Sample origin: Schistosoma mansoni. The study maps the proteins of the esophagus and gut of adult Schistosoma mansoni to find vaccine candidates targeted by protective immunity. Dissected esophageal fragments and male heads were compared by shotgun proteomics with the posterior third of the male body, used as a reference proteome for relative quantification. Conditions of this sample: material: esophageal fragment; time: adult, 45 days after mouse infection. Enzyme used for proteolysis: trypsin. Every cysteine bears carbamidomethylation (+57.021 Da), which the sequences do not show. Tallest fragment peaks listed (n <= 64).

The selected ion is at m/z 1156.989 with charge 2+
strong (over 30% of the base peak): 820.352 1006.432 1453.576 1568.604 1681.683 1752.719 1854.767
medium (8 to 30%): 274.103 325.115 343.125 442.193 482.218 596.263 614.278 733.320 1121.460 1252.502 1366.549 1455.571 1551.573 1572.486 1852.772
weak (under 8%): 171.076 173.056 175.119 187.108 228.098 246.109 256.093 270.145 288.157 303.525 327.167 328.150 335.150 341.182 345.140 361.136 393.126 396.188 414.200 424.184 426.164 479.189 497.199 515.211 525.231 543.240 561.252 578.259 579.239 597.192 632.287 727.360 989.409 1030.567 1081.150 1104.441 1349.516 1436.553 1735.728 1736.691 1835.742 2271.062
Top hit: DGTSVTAIDSNMDWSHNFCR (near certain, 99%)
Theoretical neutral mass: 2311.9586 Da; Bond coverage: 17 of 19; From protein: Citrate synthase (A0A3Q0KVH9); Residues: 224-243; Species: Schistosoma mansoni; Order not fixed by the main ion series: D1-G2, V5-T6
Peak identities:
175.119 → y1
335.150 → y2
482.218 → y3
596.263 → y4
733.320 → y5
820.352 → y6
1006.432 → y7
1121.460 → y8
1252.502 → y9
1366.549 → y10
1453.576 → y11
1568.604 → y12
1681.683 → y13
1752.719 → y14
173.056 → b2
274.103 → b3
361.136 → b4
561.252 → b6
632.287 → b7
579.239 → y4-NH3
989.409 → y7-NH3
1104.441 → y8-NH3
1349.516 → y10-NH3
1436.553 → y11-NH3
1551.573 → y12-NH3
256.093 → b3-H2O
343.125 → b4-H2O
442.193 → b5-H2O
543.240 → b6-H2O
614.278 → b7-H2O
727.360 → b8-H2O
246.109 → a3
187.108 → internal SV
270.145 → internal TSV-H2O
288.157 → internal TSV